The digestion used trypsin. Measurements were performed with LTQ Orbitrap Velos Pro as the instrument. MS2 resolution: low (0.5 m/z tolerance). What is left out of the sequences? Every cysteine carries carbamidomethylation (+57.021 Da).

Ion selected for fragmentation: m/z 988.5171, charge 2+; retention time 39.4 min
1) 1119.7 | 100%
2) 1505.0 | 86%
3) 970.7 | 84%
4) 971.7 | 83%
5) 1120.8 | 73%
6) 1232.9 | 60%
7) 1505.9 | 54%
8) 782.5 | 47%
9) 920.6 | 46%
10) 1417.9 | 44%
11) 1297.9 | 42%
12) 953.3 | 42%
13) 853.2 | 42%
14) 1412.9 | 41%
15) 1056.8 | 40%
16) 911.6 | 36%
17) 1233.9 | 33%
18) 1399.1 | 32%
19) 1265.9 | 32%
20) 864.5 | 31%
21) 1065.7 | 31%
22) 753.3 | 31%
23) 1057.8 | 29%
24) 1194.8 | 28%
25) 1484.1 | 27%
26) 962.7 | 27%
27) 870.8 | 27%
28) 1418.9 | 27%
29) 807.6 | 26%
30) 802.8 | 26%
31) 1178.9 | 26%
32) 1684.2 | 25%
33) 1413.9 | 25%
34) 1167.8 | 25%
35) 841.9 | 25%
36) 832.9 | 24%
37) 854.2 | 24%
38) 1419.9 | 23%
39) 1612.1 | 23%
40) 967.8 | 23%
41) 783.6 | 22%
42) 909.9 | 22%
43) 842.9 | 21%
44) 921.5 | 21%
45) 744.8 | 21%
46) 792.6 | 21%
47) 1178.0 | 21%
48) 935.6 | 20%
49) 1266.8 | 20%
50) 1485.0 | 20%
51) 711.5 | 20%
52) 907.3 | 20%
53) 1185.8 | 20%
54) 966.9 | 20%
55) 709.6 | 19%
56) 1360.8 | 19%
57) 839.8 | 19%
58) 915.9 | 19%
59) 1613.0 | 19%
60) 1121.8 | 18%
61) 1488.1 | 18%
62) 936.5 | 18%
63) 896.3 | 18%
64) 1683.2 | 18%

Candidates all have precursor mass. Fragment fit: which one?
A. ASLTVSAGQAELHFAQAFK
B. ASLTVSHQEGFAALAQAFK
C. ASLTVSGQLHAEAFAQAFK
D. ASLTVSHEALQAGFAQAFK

C, which is ASLTVSGQLHAEAFAQAFK. Matched b and y ions by option: 16 for A, 15 for B, 24 for C and 19 for D.

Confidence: 99%
Annotation: 711.5 y6; 782.5 y7; 911.6 y8; 1119.7 y10; 1232.9 y11; 1360.8 y12; 1417.9 y13; 709.6 y13²⁺; 1505.0 y14; 753.3 y14²⁺; 802.8 y15²⁺; 853.2 y16²⁺; 909.9 y17²⁺; 953.3 y18²⁺; 1065.7 b11; 1194.8 b12; 1265.9 b13; 1412.9 b14; 1612.1 b16; 783.6 y7 13C; 1120.8 y10 13C; 1233.9 y11 13C; 1266.8 b13 13C; 1413.9 b14 13C; 1418.9 y13 13C; 1505.9 y14 13C; 1613.0 b16 13C